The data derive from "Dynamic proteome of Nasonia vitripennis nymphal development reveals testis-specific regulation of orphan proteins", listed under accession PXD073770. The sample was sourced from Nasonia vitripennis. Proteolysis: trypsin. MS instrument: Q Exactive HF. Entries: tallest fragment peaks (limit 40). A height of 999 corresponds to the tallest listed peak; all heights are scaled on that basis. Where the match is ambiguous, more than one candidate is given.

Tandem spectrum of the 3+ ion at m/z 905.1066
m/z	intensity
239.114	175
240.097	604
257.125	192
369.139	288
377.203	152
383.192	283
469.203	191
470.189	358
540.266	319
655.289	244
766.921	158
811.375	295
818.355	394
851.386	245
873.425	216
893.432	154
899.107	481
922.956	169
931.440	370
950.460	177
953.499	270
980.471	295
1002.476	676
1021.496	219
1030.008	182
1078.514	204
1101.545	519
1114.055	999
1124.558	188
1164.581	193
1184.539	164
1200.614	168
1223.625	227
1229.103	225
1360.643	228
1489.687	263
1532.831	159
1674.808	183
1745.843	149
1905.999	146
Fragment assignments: 377.203 = y3 +TEK; 540.266 = y4 +Y; 655.289 = y5 +D; 818.355 = y6 +Y; 931.440 = y7 +L; 1002.476 = y8 +A; 1101.545 = y9 +V; 1200.614 = y10 +V; 1360.643 = y11 +C[Carbamidomethyl]; 1489.687 = y12 +E; 1674.808 = y14 +GK; 1745.843 = y15 +A; 873.425 = y15^2; 922.956 = y16^2 +V; 980.471 = y17^2 +D; 1114.055 = y20^2 +PAV; 1164.581 = y21^2 +T; 1229.103 = y22^2 +E; 257.125 = b2 +QQ; 1030.008 = b19^2; 239.114 = b2-18; 240.097 = b2-17; 369.139 = b3-17; 469.203 = b4-18; 470.189 = b4-17; 851.386 = b8-18; 950.460 = b9-18; 1021.496 = b10-18; 1078.514 = b11-18; 899.107 = parent-18^3; 383.192 = int. PAVD
Sequences that fit:
1. QQETPAVDVAGKEC[Carbamidomethyl]VVALYDYTEK: confident
Precursor error: +1.0 ppm | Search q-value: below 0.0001 | Precursor neutral mass: 2712.298 Da | Residues the ladder does not order: P5-V7, G11-K12, T22-K24